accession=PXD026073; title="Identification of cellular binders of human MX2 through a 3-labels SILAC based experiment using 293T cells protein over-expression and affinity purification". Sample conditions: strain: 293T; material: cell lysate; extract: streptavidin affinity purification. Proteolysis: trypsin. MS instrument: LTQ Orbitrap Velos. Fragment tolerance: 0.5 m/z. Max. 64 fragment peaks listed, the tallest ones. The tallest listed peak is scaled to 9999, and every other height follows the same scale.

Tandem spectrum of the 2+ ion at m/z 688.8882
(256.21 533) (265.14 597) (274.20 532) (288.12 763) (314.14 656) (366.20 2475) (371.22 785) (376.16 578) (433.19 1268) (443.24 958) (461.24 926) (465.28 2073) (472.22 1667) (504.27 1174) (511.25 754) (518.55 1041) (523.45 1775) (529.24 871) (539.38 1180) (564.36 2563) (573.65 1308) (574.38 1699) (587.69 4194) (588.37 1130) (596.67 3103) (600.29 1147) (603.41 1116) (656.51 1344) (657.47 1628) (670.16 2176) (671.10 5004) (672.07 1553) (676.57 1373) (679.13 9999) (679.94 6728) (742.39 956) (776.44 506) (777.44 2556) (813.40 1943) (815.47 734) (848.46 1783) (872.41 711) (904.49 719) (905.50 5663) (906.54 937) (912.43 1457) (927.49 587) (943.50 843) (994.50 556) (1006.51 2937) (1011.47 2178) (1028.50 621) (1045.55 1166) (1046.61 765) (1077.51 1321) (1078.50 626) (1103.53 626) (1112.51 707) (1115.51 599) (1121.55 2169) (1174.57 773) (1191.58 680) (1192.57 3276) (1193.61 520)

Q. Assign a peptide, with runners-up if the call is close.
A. AIADTGANVVVTGGK(+4) (high, 99%)

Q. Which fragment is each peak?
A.
mz,ion
256.21,b3
265.14,y3
366.20,y4
371.22,b4
465.28,y5
472.22,b5
504.27,y11²⁺
511.25,b6-H2O
529.24,b6
564.36,y6
596.67,y13²⁺
600.29,b7
777.44,y8
813.40,b9
848.46,y9
905.50,y10
906.54,y10 isotope
912.43,b10
994.50,b11-NH3
1006.51,y11
1011.47,b11
1103.53,y12-H2O
1112.51,b12
1121.55,y12
1174.57,y13-H2O
1192.57,y13
1193.61,y13 isotope

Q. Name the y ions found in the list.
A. y3, y4, y5, y6, y8, y9, y10, y11, y12 and y13.

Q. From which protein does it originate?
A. T-complex protein 1 subunit theta (CCT8, P50990), residues 282 to 296.

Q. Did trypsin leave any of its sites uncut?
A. It has none.